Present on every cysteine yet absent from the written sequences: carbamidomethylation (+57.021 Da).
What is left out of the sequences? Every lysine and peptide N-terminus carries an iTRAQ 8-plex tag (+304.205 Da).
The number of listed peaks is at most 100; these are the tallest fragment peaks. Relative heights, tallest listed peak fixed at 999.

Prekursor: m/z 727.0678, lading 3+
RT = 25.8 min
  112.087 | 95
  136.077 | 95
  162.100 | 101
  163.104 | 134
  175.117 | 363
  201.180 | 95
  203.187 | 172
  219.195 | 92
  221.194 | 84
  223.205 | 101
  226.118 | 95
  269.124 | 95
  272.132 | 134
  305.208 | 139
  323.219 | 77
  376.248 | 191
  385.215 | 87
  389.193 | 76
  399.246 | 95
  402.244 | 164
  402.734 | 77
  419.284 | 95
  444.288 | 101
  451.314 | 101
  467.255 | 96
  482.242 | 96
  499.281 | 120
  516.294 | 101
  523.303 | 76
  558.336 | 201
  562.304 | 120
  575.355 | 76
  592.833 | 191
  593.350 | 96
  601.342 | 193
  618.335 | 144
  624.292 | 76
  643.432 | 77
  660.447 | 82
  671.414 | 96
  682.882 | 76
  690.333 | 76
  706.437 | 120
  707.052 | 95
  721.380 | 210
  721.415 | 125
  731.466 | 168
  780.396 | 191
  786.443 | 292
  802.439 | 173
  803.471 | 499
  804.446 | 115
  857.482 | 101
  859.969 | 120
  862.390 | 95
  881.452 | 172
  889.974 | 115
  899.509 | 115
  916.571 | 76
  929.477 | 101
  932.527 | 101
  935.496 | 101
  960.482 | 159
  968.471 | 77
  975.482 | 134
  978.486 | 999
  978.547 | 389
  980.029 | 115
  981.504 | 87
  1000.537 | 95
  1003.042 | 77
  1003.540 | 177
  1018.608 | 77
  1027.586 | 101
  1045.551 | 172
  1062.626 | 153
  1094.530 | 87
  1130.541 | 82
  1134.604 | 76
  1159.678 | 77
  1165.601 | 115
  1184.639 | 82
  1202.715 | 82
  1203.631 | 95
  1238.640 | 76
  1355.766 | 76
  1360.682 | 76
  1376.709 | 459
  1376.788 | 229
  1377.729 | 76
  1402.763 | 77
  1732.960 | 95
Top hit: RNLDIERPTYTNLNR, high, 99%
Modifications: only the fixed ones
Molecular formula: C86[13C]7H155N30[15N]O29
Calculated monoisotopic mass: 2178.1812 Da
Precursor mass error: +0.2 ppm
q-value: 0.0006
Neutral mass: 2178.182 Da
Fragment ions: y_8 at 978.486, b_4 at 803.471, y_11 at 1376.709, y_1 at 175.117, b_4-17 at 786.443, parent-17^3 at 721.380, b_2-17 at 558.336, b_7^2 at 601.342, b_7-17^2 at 592.833, y_6 at 780.396, b_14^2 isotope at 1003.540, y_7 at 881.452, y_3 at 402.244, y_8-18 at 960.482, y_2-17 at 272.132, b_5-17 at 899.509, y_4 at 516.294, b_6-18 at 1027.586, b_3-17 at 671.414, imm R-17 at 112.087, imm Y at 136.077, y_3-17 at 385.215, a_3 at 660.447, b_14^2 at 1003.042, b_6^2 at 523.303, b_2 at 575.355, y_9 at 1134.604

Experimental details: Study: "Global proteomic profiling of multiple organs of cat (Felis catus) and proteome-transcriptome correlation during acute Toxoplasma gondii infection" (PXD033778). The sample originates from Felis catus. Sample conditions: time: 7 days post-infection. Proteins were digested with trypsin. For these measurements the instrument was TripleTOF 5600.